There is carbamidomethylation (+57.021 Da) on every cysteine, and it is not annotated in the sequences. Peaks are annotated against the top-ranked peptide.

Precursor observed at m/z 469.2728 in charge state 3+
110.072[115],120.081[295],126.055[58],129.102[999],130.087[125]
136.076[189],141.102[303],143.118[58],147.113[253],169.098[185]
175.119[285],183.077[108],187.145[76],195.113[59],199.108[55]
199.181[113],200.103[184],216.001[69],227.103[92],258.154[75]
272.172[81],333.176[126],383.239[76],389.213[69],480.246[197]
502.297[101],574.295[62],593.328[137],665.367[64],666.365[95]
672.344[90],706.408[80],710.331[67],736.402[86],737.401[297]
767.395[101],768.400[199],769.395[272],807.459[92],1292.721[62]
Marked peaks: y(1) 147.113, y(3) 333.176, y(4) 480.246, y(5) 593.328, y(6) 706.408, y(7) 807.459, y(11) 1292.721, y(1)-H2O 129.102, y(1)-NH3 130.087, y(10)-NH3^2 574.295, imm. F 120.081
Interpretation: LKNDKTLLFGEK (confidence 99%)
Modifications: none | Monoisotopic mass: 1404.7977 Da | Precursor error: -0.8 ppm | Matched intensity: 40% | Protein's organism: Brachypodium distachyon | Observed mass: 1404.797 Da

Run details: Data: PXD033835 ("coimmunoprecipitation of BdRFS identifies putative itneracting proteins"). Species of origin: Brachypodium distachyon. The sample: material: leaf; health: healthy; extract: co-immunoprecipitation eluate, in-gel trypsin digest. Enzyme: trypsin. Instrument = Q Exactive HF. Charge deconvolution was applied to those fragments whose charge was readable.